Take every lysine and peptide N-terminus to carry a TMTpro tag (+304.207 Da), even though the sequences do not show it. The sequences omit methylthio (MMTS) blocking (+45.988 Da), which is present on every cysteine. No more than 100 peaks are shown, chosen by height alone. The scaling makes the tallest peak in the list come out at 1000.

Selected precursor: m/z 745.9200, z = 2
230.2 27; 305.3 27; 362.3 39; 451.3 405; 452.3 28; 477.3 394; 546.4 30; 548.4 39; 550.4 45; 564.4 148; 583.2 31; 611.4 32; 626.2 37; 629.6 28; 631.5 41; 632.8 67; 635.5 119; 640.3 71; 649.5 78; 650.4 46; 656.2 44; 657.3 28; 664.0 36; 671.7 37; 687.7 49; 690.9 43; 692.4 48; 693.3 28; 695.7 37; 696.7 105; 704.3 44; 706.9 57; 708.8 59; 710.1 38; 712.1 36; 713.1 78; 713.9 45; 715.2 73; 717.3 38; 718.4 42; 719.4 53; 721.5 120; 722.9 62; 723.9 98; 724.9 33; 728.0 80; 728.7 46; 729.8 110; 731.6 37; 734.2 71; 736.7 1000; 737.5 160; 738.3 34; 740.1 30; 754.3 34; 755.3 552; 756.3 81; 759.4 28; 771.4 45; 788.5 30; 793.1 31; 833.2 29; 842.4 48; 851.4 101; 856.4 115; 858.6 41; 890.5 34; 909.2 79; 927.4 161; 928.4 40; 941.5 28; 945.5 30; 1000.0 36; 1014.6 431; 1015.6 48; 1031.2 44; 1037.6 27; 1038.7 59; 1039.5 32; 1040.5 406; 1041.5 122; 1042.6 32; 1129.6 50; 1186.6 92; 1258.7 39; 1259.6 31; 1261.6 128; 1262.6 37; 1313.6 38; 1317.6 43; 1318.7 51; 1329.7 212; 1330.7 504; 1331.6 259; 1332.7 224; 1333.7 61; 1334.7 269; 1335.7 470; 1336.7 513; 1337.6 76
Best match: GDYDTALK, very strong, 99%
Mods: only the fixed ones | Theoretical neutral mass: 1489.8274 Da | Mass error: -1.3 ppm | Share of listed intensity explained: 33% | Bond coverage: 7 of 7 | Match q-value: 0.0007 | Neutral mass: 1489.825 Da | Stretches of unproven order: none
Peaks accounted for: 362.3 b1; 451.3 y1; 452.3 y1 iso1; 477.3 b2; 546.4 y2-H2O; 564.4 y2; 635.5 y3; 640.3 b3; 718.4 y4-H2O; 719.4 y4-NH3; 755.3 b4; 756.3 b4 iso1; 851.4 y5; 856.4 b5; 927.4 b6; 928.4 b6 iso1; 1014.6 y6; 1015.6 y6 iso1; 1040.5 b7; 1041.5 b7 iso1; 1129.6 y7

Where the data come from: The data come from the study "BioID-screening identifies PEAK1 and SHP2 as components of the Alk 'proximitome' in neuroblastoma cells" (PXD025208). Source organism: Homo sapiens. Experimental condition: strain: neuroblastoma cell line expressing inducible ALK-BirA*; material: cells; extract: streptavidin pull-down of biotinylated proteins. The protein sample was treated with trypsin for digestion. Instrument: Orbitrap Fusion Lumos; fragmentation: CID. Expect fragment mass errors of up to 0.5 m/z.